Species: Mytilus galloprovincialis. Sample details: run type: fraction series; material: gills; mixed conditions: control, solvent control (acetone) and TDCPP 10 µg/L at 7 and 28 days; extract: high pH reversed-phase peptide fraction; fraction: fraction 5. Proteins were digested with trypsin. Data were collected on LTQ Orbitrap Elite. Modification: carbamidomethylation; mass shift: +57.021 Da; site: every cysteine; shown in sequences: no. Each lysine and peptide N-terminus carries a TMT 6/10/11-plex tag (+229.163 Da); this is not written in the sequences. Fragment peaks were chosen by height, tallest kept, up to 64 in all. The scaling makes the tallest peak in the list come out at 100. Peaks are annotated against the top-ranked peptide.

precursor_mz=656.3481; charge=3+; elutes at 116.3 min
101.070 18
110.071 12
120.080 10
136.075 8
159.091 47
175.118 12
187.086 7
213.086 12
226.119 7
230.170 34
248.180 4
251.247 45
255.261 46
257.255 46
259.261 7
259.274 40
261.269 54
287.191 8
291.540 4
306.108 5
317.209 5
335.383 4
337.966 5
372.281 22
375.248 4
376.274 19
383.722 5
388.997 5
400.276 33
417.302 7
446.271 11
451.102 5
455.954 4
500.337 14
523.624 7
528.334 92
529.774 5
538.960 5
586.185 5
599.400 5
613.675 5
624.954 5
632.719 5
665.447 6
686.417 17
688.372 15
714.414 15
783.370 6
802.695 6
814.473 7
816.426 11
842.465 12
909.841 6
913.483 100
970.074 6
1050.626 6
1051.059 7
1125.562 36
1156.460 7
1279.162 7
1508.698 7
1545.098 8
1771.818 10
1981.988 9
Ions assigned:
175.118 → y1 +R
446.271 → y4 +SIA
688.372 → y6 +NQ
816.426 → y7 +Q
913.483 → y8 +P
1125.562 → y10 +PD
287.191 → b1 +G
400.276 → b2 +I
528.334 → b3 +Q
714.414 → b4 +W
842.465 → b5 +Q
372.281 → a2
500.337 → a3
686.417 → a4
814.473 → a5
213.086 → internal PD
226.119 → internal QP
101.070 → Q immonium
159.091 → W immonium
230.170 → cleaved tag
Proposed peptide: GIQWQPDPQNQSIAR (very high)
Modified residues: only the fixed ones
Theoretical neutral mass: 1966.0224 Da
Protein's organism: Mytilus galloprovincialis
Neutral mass: 1966.022 Da
Order taken from the database: P6-D7, N10-Q11, S12-A14